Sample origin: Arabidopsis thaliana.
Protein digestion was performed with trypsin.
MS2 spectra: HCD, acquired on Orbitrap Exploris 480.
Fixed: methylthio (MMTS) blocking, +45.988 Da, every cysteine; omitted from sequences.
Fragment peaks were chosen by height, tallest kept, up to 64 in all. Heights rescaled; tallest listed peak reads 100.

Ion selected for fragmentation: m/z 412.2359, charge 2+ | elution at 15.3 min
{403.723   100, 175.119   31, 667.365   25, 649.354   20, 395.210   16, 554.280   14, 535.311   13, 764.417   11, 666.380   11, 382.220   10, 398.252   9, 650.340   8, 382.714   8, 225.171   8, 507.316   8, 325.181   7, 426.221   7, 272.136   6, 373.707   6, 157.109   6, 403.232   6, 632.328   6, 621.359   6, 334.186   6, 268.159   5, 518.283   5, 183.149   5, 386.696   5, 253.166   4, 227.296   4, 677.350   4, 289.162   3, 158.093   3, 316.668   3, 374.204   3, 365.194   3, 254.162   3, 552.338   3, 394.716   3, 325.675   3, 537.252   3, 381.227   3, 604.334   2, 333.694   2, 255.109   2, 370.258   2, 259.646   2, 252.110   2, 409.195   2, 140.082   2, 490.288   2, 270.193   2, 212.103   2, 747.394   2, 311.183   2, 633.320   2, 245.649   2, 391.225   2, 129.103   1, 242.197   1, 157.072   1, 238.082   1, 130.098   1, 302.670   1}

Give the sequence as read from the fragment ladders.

A neutral mass of 822.457 Da follows from the precursor at m/z 412.2359 with charge 2+.

y ladder, starting at 19.018 for water plus a proton, read from the C-terminus:
y1 175.119: +156.101 = R
y2 289.162: +114.043 = N
y3 426.221: +137.059 = H
y? 554.280: +128.059 = a mass that would fit Q, or A + G
y? 667.365: +113.085 = L/I
From the final y ion to the whole peptide (MH+): 156.10 = R

The b series is read from the N-terminus and starts from a proton (1.007):
b2 270.193: +269.186 = a mass that would fit L/I + R
b? 398.252: +128.059 = a mass that would fit Q, or A + G
b? 535.311: +137.059 = H
b? 649.354: +114.043 = N
Spacing between the final b ion and MH+ minus water: 156.10 = R

Putting the steps together: RL[128.059 Da]HNR. This is not a full sequence. L = Leu or Ile.

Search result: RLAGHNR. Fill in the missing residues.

128.059 = AG (calculated 128.059)
The whole peptide comes to 822.457 Da, against 822.457 measured.

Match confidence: 99%
Peak labels:
175.119  y1+ +R
289.162  y2+ +N
426.221  y3+ +H
554.280  y5+ +AG
667.365  y6+ +L
334.186  y6++
270.193  b2+ +RL
398.252  b4+ +AG
535.311  b5+ +H
268.159  b5++
649.354  b6+ +N
325.181  b6++
157.109  y1-H2O+
158.093  y1-NH3+
272.136  y2-NH3+
409.195  y3-NH3+
537.252  y5-NH3+
650.340  y6-NH3+
325.675  y6-NH3++
253.166  b2-NH3+
381.227  b4-NH3+
518.283  b5-NH3+
259.646  b5-NH3++
632.328  b6-NH3+
316.668  b6-NH3++
242.197  a2+
370.258  a4+
507.316  a5+
621.359  a6+
403.232  parent-H2O++
403.723  parent-NH3++
252.110  int HN